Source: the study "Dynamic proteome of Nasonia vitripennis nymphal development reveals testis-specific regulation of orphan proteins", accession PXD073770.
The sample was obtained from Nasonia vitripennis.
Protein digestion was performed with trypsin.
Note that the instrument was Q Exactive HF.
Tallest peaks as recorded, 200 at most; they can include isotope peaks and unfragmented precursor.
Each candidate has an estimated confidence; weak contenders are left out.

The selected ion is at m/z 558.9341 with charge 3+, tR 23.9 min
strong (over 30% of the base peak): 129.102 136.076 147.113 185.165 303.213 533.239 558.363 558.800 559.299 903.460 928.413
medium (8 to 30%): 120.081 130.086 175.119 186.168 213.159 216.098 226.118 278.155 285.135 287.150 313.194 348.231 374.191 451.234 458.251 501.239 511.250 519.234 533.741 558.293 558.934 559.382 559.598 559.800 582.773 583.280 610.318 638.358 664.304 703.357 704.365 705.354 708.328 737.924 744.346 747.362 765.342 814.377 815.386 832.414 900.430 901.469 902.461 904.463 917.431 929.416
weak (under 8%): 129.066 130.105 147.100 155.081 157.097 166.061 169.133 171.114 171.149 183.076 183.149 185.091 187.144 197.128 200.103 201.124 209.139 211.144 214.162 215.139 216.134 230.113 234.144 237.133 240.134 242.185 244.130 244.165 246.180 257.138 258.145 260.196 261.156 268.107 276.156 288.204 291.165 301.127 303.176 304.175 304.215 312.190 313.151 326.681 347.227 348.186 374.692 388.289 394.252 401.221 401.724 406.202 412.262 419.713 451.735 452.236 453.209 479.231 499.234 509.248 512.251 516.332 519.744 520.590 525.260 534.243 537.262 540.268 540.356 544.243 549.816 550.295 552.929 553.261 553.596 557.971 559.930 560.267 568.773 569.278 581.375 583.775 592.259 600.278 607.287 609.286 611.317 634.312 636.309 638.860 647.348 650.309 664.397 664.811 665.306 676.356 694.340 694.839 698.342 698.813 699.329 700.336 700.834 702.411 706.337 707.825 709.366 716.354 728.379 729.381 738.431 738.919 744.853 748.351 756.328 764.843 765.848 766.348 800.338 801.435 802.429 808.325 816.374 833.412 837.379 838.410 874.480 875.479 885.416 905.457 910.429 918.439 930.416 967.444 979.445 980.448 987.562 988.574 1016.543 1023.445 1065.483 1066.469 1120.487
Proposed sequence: DRTQYTYHVYSNK 99%
PTMs: none; Molecular formula: C74H107N21O24; Precursor mass error: +0.4 ppm; Backbone bonds with an ion: 10 of 12; Residues the ladder does not order: R2-Q4
Labelled peaks: y1-H2O = 129.102, y1-NH3 = 130.086, y1-H2O M+1 = 130.105, Imm-Y = 136.076, y1 = 147.113, y2-NH3 = 244.130, y2 = 261.156, y3 = 348.186, y6++ = 374.191, y6++ M+1 = 374.692, b4 = 501.239, y4 = 511.250, y4 M+1 = 512.251, y12+++ = 520.590, b8++ = 533.239, b8++ M+1 = 533.741, b8++ M+2 = 534.243, parent-H2O+++ = 552.929, parent-NH3+++ = 553.261, parent-NH3+++ M+1 = 553.596, parent+++ = 558.934, b9++ = 582.773, y5 = 610.318, y5 M+1 = 611.317, a5 = 636.309, b5 = 664.304, b5 M+1 = 665.306, b11-H2O++ = 698.813, b11++ = 707.825, b12-NH3++ = 756.328, b12++ = 764.843, b6 = 765.342, b6 M+1 = 766.348, b7 = 928.413, b7 M+1 = 929.416, b7 M+2 = 930.416